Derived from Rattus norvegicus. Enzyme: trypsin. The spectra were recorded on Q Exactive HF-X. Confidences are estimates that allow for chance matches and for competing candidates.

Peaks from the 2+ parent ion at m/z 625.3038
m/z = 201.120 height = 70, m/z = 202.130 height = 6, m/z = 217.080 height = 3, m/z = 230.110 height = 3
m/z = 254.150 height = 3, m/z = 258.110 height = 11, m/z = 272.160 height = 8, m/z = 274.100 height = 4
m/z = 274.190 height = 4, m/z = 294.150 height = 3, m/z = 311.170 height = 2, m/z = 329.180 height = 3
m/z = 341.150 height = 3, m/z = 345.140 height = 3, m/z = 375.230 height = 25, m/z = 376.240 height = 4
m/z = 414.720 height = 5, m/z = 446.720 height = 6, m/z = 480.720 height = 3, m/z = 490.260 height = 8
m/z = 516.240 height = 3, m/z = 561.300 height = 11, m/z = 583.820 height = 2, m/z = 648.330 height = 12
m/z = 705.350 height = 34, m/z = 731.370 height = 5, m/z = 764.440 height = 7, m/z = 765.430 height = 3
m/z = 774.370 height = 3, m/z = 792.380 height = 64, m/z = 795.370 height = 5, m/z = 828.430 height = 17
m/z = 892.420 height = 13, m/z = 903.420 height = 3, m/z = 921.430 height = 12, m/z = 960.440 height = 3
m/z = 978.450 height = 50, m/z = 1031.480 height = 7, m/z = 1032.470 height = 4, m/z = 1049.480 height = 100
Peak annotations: y2+ = 274.190, y3+ = 375.230, y4+ = 490.260, y5+ = 561.300, y6+ = 648.330, y7+ = 705.350, y8+ = 792.380, y9+ = 921.430, y10+ = 978.450, y11+ = 1049.480, b2+ = 201.120, b3+ = 272.160, b4+ = 329.180, y8-H2O+ = 774.370, y9-H2O+ = 903.420, y10-H2O+ = 960.440, y10-H2O++ = 480.720, y11-H2O+ = 1031.480, y11-NH3+ = 1032.470, y11-H2O++ = 516.240, b3-H2O+ = 254.150, b4-H2O+ = 311.170, internal ES = 217.080, internal AGE = 258.110, internal GES = 274.100, internal AGES = 345.140
Leading candidate: TVAGESGSADTVR
Confidence in the match: 99%
Modified residues: none; Formula: C49H84N16O22; Mass error: -1.2 ppm; Bonds covered: 10 of 12; Measured neutral mass: 1248.593 Da